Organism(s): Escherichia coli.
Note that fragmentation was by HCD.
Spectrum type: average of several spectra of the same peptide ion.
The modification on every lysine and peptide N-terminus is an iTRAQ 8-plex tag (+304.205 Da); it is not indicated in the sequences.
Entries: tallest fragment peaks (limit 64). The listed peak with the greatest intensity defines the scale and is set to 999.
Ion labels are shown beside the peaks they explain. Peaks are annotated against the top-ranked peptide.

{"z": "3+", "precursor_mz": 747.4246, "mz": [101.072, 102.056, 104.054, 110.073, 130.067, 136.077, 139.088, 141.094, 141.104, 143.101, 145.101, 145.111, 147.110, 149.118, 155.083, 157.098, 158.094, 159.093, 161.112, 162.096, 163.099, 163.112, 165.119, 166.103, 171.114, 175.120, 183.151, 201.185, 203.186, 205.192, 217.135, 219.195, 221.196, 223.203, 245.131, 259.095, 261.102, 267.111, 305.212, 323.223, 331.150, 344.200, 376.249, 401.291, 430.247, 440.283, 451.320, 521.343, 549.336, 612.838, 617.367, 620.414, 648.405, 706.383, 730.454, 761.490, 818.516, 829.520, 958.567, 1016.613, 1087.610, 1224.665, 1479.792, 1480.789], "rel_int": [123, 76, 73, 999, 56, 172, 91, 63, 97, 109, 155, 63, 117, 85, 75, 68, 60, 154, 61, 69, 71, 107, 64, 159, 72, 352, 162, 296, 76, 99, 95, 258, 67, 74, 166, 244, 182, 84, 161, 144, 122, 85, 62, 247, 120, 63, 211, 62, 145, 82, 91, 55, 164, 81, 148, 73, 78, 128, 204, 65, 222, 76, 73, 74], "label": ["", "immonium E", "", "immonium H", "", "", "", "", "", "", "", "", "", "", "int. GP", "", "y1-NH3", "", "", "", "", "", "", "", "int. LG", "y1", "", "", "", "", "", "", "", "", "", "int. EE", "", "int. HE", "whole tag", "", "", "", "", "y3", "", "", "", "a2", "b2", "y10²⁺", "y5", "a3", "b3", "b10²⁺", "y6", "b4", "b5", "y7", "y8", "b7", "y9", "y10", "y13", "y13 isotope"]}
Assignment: PFVLGPTHEEVITDLIR (99%)
Modified residues: only the fixed ones
Calculated monoisotopic mass: 2239.2519 Da
Intensity explained: 50%
Bonds covered: 12 of 16
Protein match: Proline--tRNA ligase (proS, P16659)
Location: 103-119